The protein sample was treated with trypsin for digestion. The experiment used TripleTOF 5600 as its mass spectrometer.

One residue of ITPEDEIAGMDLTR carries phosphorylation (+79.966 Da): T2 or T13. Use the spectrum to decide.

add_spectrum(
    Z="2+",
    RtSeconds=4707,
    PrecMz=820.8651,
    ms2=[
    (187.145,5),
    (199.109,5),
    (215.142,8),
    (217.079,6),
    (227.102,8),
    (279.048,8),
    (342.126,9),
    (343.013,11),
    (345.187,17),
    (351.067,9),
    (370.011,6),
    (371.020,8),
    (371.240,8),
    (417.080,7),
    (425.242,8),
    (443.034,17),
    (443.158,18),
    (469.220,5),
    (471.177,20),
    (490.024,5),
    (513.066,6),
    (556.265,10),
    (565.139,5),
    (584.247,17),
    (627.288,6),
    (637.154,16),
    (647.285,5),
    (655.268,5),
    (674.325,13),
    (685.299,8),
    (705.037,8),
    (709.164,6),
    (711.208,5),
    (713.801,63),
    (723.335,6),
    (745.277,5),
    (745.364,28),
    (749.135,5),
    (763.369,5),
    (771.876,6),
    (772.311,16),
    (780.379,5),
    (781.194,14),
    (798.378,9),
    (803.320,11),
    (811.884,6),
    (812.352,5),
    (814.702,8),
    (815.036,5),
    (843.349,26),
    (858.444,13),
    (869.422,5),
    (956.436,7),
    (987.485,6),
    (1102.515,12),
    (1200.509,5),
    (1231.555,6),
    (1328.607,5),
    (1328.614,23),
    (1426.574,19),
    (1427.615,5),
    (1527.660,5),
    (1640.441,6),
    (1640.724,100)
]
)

It is on T13, making the peptide ITPEDEIAGMDLT(ph)R. The modification must be on T13, not on T2, to fit y12^2+ at 713.801, y7 at 843.349 and y12 at 1426.574.

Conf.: firm
Interpreted peaks:
- y3 +LT(ph)R, 469.220
- y4 +D, 584.247
- y6 +GM, 772.311
- y7 +A, 843.349
- y8 +I, 956.436
- y10 +DE, 1200.509
- y12 +PE, 1426.574
- y12^2+, 713.801
- y13 +T, 1527.660
- b2 +IT, 215.142
- b5 +PED, 556.265
- b6 +E, 685.299
- b7 +I, 798.378
- b8 +A, 869.422
- y3-H3PO4, 371.240
- y6-H3PO4, 674.325
- y7-H3PO4, 745.364
- y8-H3PO4, 858.444
- y9-H3PO4, 987.485
- y10-H3PO4, 1102.515
- y11-H3PO4, 1231.555
- y12-H3PO4, 1328.614
- b7-H2O, 780.379
- a2, 187.145
- precursor-H3PO4^2+, 771.876
- precursor-NH3^2+, 812.352
- precursor, 1640.724
- internal TP, 199.109
- internal PE, 227.102
- internal PEDE, 471.177